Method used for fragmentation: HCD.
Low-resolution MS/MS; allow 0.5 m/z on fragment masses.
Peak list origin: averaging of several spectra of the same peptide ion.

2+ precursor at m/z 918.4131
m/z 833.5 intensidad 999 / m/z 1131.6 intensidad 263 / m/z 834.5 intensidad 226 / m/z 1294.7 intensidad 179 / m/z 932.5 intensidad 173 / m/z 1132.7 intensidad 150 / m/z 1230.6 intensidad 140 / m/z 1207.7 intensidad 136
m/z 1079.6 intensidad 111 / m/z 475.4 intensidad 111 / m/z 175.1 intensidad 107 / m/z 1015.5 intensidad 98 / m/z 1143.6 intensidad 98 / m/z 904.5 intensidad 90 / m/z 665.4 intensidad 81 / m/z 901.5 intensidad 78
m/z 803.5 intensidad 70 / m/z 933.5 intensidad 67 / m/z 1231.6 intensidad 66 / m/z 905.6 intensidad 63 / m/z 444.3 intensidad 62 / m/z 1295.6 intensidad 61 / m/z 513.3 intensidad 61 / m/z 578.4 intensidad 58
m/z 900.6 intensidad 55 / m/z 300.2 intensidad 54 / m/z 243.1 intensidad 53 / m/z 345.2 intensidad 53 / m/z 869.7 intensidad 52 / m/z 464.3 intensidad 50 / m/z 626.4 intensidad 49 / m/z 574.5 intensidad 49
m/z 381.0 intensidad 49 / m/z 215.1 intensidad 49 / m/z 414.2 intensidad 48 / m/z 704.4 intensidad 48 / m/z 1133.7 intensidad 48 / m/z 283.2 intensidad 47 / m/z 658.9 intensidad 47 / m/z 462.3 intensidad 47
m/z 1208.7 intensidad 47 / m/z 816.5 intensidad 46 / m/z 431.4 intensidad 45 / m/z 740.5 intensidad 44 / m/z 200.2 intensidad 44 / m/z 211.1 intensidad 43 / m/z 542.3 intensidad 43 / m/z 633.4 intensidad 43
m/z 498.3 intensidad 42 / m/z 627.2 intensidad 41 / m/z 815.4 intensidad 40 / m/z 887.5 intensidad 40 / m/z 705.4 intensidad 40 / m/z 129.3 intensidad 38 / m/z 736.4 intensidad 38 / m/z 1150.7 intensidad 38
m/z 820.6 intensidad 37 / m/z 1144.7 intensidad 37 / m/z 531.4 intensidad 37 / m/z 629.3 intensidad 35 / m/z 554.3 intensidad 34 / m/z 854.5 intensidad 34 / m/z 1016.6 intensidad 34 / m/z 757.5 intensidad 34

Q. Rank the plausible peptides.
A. LENGQSGAM[Oxidation]VPASNSSDR
Estimated probability: 99%

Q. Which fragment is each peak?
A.
y1	175.1
b2	243.1
b4	414.2
y4	464.3
b5	542.3
y5	578.4
b6	629.3
y6	665.4
y7	736.4
b8	757.5
y8-H2O	815.4
y8-NH3	816.5
y8	833.5
y8 isotope	834.5
b9-NH3	887.5
b9	904.5
b9 isotope	905.6
y9	932.5
y9 isotope	933.5
y10	1079.6
a12	1143.6
y11	1150.7
y12	1207.7
y12 isotope	1208.7
a13	1230.6
y13	1294.7
y13 isotope	1295.6

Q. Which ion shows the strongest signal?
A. Identity of m/z 833.5: y8 - the last 8 residues (PASNSSDR), charge 1+.

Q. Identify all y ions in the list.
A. y1, y4, y5, y6, y7, y8, y9, y10, y11, y12 and y13.